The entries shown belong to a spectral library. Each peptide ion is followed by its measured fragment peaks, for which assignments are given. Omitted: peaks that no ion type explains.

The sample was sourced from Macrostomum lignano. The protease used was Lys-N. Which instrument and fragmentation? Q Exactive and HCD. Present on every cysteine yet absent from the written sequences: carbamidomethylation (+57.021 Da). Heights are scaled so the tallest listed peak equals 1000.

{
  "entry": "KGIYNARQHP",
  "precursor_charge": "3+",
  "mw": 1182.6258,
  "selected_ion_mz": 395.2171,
  "mz_array": [101.072, 101.108, 110.072, 112.088, 116.071, 136.076, 141.102, 143.118, 169.097, 171.113, 186.124, 235.119, 278.114, 282.182, 402.231, 443.220, 466.260, 505.251, 526.278, 528.273, 534.790, 608.330, 722.371, 885.434],
  "intensity_array": [45, 25, 769, 58, 1000, 366, 49, 285, 97, 60, 30, 43, 26, 33, 25, 53, 34, 27, 28, 80, 28, 29, 70, 77],
  "ion": ["imm. Q", "a1", "imm. H", "imm. R-NH3", "y1", "imm. Y", "b3-H2O^2+", "int(GI-CO)", "b2-NH3", "int(GI)", "b2", "y2-H2O", "int(YN)", "b3-NH3", "b7^2+", "y7^2+", "b8^2+", "int(YNAR)", "b9-NH3^2+", "y9^2+", "b9^2+", "y5", "y6", "y7"]
}
Conf.: confident, 99%

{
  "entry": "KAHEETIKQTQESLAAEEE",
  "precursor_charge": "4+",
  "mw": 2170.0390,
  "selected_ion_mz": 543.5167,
  "mz_array": [101.072, 101.108, 102.056, 110.072, 115.087, 130.050, 143.082, 148.061, 173.093, 173.129, 200.140, 201.088, 201.124, 212.103, 213.088, 215.140, 230.114, 231.098, 242.187, 259.093, 277.104, 337.199, 466.242, 504.256, 595.282, 647.843, 696.331, 712.365, 738.363, 746.874, 755.880, 791.403, 803.417, 803.916, 809.417, 812.423, 838.936, 847.940],
  "intensity_array": [85, 39, 1000, 133, 75, 503, 84, 859, 73, 62, 39, 185, 65, 37, 96, 39, 93, 109, 38, 597, 68, 57, 44, 40, 40, 53, 43, 60, 44, 117, 155, 52, 43, 48, 107, 89, 36, 69],
  "ion": ["imm. Q", "a1", "imm. E", "imm. H", "int(AA-CO)", "y1-H2O", "int(AA)", "y1", "int(AE-CO)", "int(SL-CO)", "b2", "int(AE)", "int(SL)", "int(QT-H2O)", "int(ET-H2O)", "int(TI)", "int(QT)", "int(ET)", "int(IK)", "y2-H2O", "y2", "b3", "b4", "b13^3+", "b5", "b11^2+", "b6", "b12^2+", "y13^2+", "b13-H2O^2+", "b13^2+", "b7-H2O", "b14-H2O^2+", "b14-NH3^2+", "b7", "b14^2+", "b15-H2O^2+", "b15^2+"]
}
Conf.: confident, 99%

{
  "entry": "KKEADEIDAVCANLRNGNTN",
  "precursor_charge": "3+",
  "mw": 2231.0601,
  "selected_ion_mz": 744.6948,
  "mz_array": [102.056, 129.103, 133.043, 133.061, 187.072, 201.124, 216.098, 217.082, 228.135, 229.119, 234.109, 346.119, 465.233, 500.752, 572.305, 658.289, 675.319, 701.347, 771.375, 788.403, 814.432, 857.435, 885.419, 902.446, 929.461, 956.456, 973.482, 999.988, 1000.495, 1099.566, 1116.488, 1133.513],
  "intensity_array": [189, 1000, 474, 842, 182, 223, 228, 253, 154, 238, 519, 153, 387, 419, 195, 170, 421, 237, 148, 240, 187, 148, 248, 497, 261, 348, 558, 199, 913, 436, 486, 657],
  "ion": ["imm. E", "b2^2+", "imm. C(cam)", "y1", "int(AD)", "int(ID-CO)", "y2-H2O", "y2-NH3", "int(NL)", "int(ID)", "y2", "int(CAN)", "b8^2+", "b9^2+", "b5", "y6-NH3", "y6", "b6", "y7-NH3", "y7", "b7", "b15^2+", "y8-NH3", "y8", "b8", "y9-NH3", "y9", "b18^2+", "b9", "b10", "y10-NH3", "y10"]
}
Conf.: confident, 99%